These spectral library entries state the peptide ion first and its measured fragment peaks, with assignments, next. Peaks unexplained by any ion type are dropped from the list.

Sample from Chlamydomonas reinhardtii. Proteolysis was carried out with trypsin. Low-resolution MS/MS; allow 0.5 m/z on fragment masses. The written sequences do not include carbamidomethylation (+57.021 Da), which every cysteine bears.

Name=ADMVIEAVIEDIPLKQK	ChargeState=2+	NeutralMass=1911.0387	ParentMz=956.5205
|Product m/z|Intensity|ion|
|-----|-----|-----|
|403.30|7|y3|
|417.24|11|b4|
|530.27|11|b5|
|595.57|10|y5-H2O|
|613.46|100|y5|
|614.46|17|y5 13C|
|659.39|16|b6|
|692.07|9|y12++|
|726.57|68|y6|
|727.53|17|y6 13C|
|730.42|35|b7|
|731.41|10|b7 13C|
|748.72|23|y13++|
|798.13|10|y14++|
|811.50|9|b8-H2O|
|829.41|73|b8|
|830.41|36|b8 13C|
|841.63|38|y7|
|842.63|11|y7 13C|
|863.78|28|y15++|
|942.53|22|b9|
|970.58|41|y8|
|971.49|13|y8 13C|
|1065.70|7|y9-H2O|
|1071.65|18|b10|
|1083.76|87|y9|
|1084.75|38|y9 13C|
|1182.83|63|y10|
|1183.87|36|y10 13C|
|1186.62|32|b11|
|1187.65|14|b11 13C|
|1253.84|44|y11|
|1254.74|26|y11 13C|
|1299.71|21|b12|
|1382.86|38|y12|
|1383.90|29|y12 13C|
|1496.00|24|y13|
|1497.00|20|y13 13C|
Match confidence: 99%

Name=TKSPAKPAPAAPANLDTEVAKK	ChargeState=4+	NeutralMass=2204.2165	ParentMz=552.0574
|Product m/z|Intensity|ion|
|-----|-----|-----|
|230.19|7|b2|
|435.25|12|b14+++|
|475.77|16|y14+++ or b10++|
|531.84|13|y16+++|
|593.53|14|y11++|
|613.42|55|b6|
|614.32|4|b6 13C|
|619.93|96|y12-H2O++|
|630.68|33|y19+++|
|651.99|9|b14++|
|659.66|100|y20+++|
|664.36|4|y13++|
|713.08|18|y14++|
|790.55|5|y7|
|797.19|12|y16++|
Match confidence: 99%

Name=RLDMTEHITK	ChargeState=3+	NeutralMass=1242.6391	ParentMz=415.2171
|Product m/z|Intensity|ion|
|-----|-----|-----|
|129.10|14|a1 or y1-H2O|
|147.10|13|y1|
|248.19|14|y2|
|300.19|12|b5-H2O++|
|305.37|10|y5-H2O++|
|361.18|31|y3|
|362.26|6|y3 13C|
|364.93|22|y6++ or b6-H2O++|
|385.22|87|b3|
|386.22|21|b3 13C|
|409.27|79|p-H2O+++|
|421.34|12|y7-H2O++|
|430.40|55|y7++|
|433.44|14|b7-H2O++|
|442.40|100|b7++|
|498.49|75|y4 or b8++|
|516.32|34|b4|
|517.29|11|b4 13C|
|549.44|76|b9++|
|599.37|10|b5-H2O|
|609.34|6|y5-H2O|
|617.37|16|b5|
|618.31|7|b5 13C|
|627.37|28|y5|
|628.37|9|y5 13C|
|728.38|15|y6|
|746.41|23|b6|
|747.41|12|b6 13C|
|883.44|6|b7|
Match confidence: 99%